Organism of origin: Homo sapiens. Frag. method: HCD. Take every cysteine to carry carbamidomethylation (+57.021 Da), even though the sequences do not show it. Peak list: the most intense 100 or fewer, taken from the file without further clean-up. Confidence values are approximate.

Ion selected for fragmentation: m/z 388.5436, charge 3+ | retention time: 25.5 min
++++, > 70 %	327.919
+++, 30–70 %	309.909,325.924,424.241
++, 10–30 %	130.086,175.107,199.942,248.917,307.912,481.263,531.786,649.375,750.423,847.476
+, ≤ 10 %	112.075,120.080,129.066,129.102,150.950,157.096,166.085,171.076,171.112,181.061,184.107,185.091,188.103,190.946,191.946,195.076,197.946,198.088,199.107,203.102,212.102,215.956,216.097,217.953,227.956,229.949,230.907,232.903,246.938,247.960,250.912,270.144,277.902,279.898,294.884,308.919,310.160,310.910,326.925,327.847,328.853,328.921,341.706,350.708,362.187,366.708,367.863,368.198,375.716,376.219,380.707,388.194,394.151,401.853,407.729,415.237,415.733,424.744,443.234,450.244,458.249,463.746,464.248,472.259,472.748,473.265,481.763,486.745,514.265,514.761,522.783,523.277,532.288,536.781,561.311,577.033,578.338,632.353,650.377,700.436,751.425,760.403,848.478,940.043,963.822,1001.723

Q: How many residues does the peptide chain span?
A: 10 amino acid residues.

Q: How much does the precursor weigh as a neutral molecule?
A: Evaluating 3 × (m/z − 1.00728) gives 1162.609 Da.

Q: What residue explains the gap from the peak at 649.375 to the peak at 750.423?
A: gap=101.048; residue=threonine (T); residue mass=101.048

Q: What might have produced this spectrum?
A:
1. TTNPTAKRQF, probability 0.99

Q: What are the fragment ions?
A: 166.09 [y1], 450.24 [y3], 578.34 [y4], 649.38 [y5], 750.42 [y6], 375.72 [y6++], 847.48 [y7], 424.24 [y7++], 481.26 [y8++], 531.79 [y9++], 203.10 [b2], 561.31 [y4-NH3], 632.35 [y5-NH3], 366.71 [y6-H2O++], 415.24 [y7-H2O++], 415.73 [y7-NH3++], 472.26 [y8-H2O++], 472.75 [y8-NH3++], 522.78 [y9-H2O++], 523.28 [y9-NH3++], 185.09 [b2-H2O], 175.11 [a2], 270.14 [PTA internal], 120.08 [imm(F)], 376.22 [y6++ isotope], 424.74 [y7++ isotope], 481.76 [y8++ isotope], 532.29 [y9++ isotope], 650.38 [y5 isotope], 751.43 [y6 isotope], 848.48 [y7 isotope]